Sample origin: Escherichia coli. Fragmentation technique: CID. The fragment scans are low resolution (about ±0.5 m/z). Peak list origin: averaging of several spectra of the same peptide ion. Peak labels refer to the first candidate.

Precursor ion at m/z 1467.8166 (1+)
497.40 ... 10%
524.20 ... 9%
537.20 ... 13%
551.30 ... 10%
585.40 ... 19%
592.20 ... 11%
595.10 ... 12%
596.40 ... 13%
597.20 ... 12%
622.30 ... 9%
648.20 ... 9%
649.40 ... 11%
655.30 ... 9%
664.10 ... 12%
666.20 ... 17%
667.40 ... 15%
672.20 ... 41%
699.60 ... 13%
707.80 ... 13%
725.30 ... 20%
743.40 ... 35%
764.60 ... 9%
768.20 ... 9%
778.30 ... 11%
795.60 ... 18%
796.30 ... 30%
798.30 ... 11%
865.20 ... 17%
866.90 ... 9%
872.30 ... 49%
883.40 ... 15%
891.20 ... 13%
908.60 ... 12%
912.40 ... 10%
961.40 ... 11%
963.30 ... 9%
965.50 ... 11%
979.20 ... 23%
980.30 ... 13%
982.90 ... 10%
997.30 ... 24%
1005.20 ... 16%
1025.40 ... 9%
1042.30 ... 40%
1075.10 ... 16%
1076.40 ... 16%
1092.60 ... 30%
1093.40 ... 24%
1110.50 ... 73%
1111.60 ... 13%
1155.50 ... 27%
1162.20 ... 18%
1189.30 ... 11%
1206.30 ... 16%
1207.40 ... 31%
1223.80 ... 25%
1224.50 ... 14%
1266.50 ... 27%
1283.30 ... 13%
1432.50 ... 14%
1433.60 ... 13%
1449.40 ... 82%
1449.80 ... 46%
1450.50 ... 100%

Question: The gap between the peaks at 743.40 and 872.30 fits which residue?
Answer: The gap is 128.90, which matches glutamate (E), residue mass 129.04.

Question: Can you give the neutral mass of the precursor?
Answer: Evaluating 1 × (m/z − 1.00728) gives 1466.809 Da.

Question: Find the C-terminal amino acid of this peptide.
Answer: It is lysine (K).

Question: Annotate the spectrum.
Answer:
* 672.20 = y6
* 725.30 = b7 or y7-18
* 743.40 = y7
* 778.30 = b8-18
* 796.30 = b8
* 872.30 = y8
* 883.40 = b9
* 1025.40 = y10-17
* 1042.30 = y10
* 1092.60 = b11-18
* 1093.40 = b11-18 13C
* 1110.50 = b11
* 1111.60 = b11 13C
* 1155.50 = y11
* 1224.50 = b12
* 1266.50 = y12-17
* 1449.80 = prec-18

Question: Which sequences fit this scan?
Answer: ALQLGIEASNINPK (confidence 99%)

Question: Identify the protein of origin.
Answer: Xaa-Pro dipeptidase (pepQ, P21165), residues 136 to 149.

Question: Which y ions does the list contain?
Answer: y6, y7, y8, y10 and y11.